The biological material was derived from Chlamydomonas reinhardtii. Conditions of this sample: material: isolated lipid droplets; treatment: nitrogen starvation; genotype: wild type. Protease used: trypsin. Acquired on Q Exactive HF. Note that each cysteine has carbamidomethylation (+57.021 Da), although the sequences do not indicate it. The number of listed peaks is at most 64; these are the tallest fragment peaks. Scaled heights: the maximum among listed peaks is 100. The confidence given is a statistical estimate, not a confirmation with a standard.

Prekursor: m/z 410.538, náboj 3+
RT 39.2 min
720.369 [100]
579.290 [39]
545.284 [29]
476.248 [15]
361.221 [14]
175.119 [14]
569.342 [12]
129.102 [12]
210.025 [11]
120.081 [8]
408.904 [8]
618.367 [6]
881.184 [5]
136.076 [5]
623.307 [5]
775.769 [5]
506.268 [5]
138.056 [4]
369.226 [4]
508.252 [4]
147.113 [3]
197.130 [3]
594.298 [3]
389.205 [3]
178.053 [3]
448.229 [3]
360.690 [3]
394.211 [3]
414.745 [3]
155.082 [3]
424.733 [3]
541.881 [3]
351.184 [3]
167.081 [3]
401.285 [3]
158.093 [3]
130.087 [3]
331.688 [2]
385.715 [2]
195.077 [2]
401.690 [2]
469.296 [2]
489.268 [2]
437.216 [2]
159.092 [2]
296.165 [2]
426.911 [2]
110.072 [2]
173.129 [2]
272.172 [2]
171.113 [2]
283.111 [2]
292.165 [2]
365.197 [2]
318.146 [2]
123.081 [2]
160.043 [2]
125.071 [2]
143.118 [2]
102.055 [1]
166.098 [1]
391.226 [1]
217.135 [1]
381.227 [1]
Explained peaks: 120.081 is immonium F; 136.076 is immonium Y; 155.082 is b2-CH4SO+; 158.093 is y1-NH3+; 175.119 is y1+; 292.165 is internal-YK; 318.146 is b3-CH4SO+; 360.690 is y6++; 361.221 is y3+; 389.205 is precursor-CH4SO+++; 424.733 is y7++; 476.248 is y4+; 506.268 is y8++; 720.369 is y6+
Assignment: AM[Oxidation]YKPFDSVR
Probability correct: 0.99
Mods: oxidation on M2 | Formula: C55H84N14O16S | Calculated mass: 1228.5910 Da | Matched intensity: 44% | Bonds covered: 6 of 9 | Protein: Putative NADH:ubiquinone oxidoreductase 39 kDa subunit (CHLRE_10g434450v5, Q6V506) | Residues: 303-312 | Measured neutral mass: 1228.592 Da | Order not fixed by the main ion series: A1-M2, P5-F6, S8-V9